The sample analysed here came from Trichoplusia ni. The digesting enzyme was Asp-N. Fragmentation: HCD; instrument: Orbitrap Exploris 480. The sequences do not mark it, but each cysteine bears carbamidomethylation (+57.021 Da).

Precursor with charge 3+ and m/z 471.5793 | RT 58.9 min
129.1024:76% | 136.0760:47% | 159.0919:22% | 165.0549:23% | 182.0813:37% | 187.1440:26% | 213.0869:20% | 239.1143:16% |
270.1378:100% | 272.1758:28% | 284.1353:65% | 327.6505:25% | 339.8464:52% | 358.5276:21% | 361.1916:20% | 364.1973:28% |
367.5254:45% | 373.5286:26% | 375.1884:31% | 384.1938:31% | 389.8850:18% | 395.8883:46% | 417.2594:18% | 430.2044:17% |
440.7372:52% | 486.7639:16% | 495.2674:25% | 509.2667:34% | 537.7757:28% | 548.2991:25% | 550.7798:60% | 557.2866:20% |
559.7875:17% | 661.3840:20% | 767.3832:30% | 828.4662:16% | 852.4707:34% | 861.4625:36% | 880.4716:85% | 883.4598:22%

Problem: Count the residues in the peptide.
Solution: 12 residues long.

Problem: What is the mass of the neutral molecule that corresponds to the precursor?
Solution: Take the m/z, subtract 1.00728, multiply what remains by 3, and you get 1411.716 Da.

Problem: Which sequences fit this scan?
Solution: DRTGHSLLHTLY
How sure: 0.99
Competing matches: nothing close

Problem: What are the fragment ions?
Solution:
ion	m/z
b8	880.47
b5++	284.14
b10-H2O++	550.78
b8++	440.74
imm. Y	136.08
y1	182.08
a8	852.47
b9++	509.27
b7-H2O++	375.19
b7++	384.19
b7	767.38
b6++	327.65
b10++	559.79
b4	430.20
int. HT	239.11
y7-H2O	828.47

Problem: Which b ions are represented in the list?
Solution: b4, b5, b6, b7, b8, b9 and b10.

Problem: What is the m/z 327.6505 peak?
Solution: m/z 327.6505 is due to b6++, that is, the first 6 residues (DRTGHS), charge 2+.

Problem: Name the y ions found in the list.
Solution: y1.

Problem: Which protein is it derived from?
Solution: Succinate dehydrogenase [ubiquinone] flavoprotein subunit, mitochondrial (LOC113493067, A0A7E5VEH7), residues 186 to 197; it is shared, with other genes numbering 1.